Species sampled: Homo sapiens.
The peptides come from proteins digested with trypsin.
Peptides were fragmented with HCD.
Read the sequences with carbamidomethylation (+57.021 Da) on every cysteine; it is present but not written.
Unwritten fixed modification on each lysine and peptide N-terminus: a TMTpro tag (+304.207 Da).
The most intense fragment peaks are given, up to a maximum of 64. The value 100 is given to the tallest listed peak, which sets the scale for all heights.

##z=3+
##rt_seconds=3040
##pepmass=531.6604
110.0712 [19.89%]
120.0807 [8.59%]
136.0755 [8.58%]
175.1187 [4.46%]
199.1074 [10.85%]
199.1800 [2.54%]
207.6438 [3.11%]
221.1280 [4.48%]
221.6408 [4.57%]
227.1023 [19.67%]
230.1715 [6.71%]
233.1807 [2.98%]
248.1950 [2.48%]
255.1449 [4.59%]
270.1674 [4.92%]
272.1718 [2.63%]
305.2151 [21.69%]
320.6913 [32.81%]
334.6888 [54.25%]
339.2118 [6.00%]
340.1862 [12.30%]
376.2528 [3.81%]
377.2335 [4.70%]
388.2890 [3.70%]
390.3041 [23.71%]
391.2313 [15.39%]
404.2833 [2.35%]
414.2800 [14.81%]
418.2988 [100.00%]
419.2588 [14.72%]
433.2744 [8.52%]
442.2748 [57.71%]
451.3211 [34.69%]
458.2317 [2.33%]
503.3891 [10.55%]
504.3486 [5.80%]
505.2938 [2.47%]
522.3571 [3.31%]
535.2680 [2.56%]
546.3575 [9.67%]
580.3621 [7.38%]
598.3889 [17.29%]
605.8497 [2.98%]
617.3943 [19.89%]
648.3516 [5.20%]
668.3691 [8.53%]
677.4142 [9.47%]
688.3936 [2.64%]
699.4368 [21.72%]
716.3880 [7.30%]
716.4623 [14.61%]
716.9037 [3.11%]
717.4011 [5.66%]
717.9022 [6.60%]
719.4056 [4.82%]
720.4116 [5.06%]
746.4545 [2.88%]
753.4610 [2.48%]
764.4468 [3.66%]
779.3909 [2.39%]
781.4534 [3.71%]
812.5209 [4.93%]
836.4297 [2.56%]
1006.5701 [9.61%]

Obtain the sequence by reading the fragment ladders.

The uncharged mass of the precursor at m/z 531.6604 (3+) is 1591.959 Da.

From a start of water plus a proton (19.018), the y ions read from the C-terminal end:
y1 451.3211: +432.3033 = K(+304.21)
y2 598.3889: +147.0678 = F
y3 699.4368: +101.0479 = T
y4 812.5209: +113.0841 = L/I
Subtract the last y ion from the whole peptide (MH+): 780.45 = a gap of unknown composition

Starting from a proton (1.007), the b series reads from the N-terminus:
b1 442.2748: +441.2675 = H with the terminal +304.21
b3 668.3691: +226.0943 = a gap that could be E + P
b4 781.4534: +113.0843 = L/I

Reading, N- to C-terminus: H<gap 226.0943>LLTFK (unresolved stretches are given as masses). Read L as L or I.

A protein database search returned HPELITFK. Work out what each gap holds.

The gap of 226.0943 is PE, calculated 226.095.
Peptide mass: 1591.958 Da (calculated).

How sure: 99%
Assigned peaks: 110.0712 immonium H | 120.0807 immonium F | 221.6408 b1++ | 270.1674 b2++ | 305.2151 whole tag | 334.6888 b3++ | 340.1862 internal PEL | 391.2313 b4++ | 414.2800 a1 | 442.2748 b1 | 451.3211 y1 | 598.3889 y2 | 668.3691 b3 | 699.4368 y3 | 753.4610 a4 | 781.4534 b4 | 812.5209 y4